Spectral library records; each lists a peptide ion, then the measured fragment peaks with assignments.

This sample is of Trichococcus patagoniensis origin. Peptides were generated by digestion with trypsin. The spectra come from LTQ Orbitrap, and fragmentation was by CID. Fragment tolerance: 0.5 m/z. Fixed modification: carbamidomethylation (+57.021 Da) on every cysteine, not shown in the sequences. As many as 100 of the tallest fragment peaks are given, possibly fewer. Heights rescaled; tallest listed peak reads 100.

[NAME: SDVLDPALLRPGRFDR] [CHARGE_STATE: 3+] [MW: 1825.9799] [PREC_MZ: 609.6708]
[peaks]
(640.45,100) "y11-H2O++ or y11-NH3++"
(542.32,55) "y14+++"
(433.49,44) "y11+++"
(649.38,40) "y11++"
(763.52,29) "y13++"
(754.52,23) "y13-H2O++ or y13-NH3++"
(697.88,18) "b7 or y12-H2O++"
(562.21,16)
(803.98,15) "y14-H2O++"
(707.22,13) "y12++"
(562.98,10)
(529.79,10) "b5"
(813.14,10) "y14++"
(1123.48,8)
(591.10,8)
(650.11,6) "y5"
(698.72,6)
(664.93,6)
(826.84,6) "b15++"
(417.25,5)
(574.14,5)
(509.42,5)
(512.06,5) "b5-H2O"
(483.97,5)
(414.14,4)
(463.06,4)
(669.73,4)
(1351.75,4)
(387.20,4)
(829.51,4)
(328.13,3)
(594.70,3)
(565.43,3)
(697.25,3)
(202.89,3) "b2"
(599.72,3)
(530.56,3)
(827.61,3)
(467.64,3)
(436.15,3)
(513.56,3)
(893.24,2)
(676.35,2)
(359.43,2)
(708.01,2)
(175.12,2)
(777.25,2)
(519.73,2)
(641.79,2)
(431.17,2)
(848.51,2)
(396.92,2)
(730.07,2) "y6-NH3"
(535.32,2)
(381.77,2)
(820.99,2)
(302.18,2)
(580.90,2)
(423.02,2)
(685.27,2)
(1042.48,2)
(778.10,2)
(304.25,2)
(263.87,2)
(296.16,2)
(416.39,2)
(870.25,2)
(438.22,2)
(592.36,2)
(1088.82,2)
(331.24,2)
(425.15,2)
(459.34,2)
(603.18,2)
(921.46,2)
(226.61,2)
(476.23,2)
(434.40,2)
(716.07,2)
(555.67,2)
(442.71,2)
(1566.81,2)
(1059.38,2)
(544.92,2)
(719.91,1)
(536.75,1)
(552.24,1)
(779.31,1)
(368.87,1)
(1034.55,1)
(703.73,1)
(496.32,1)
(601.47,1)
(369.96,1)
(468.38,1)
(585.06,1)
(836.30,1)
(219.34,1)
(579.88,1)
(1238.87,1)
Match probability: 0.99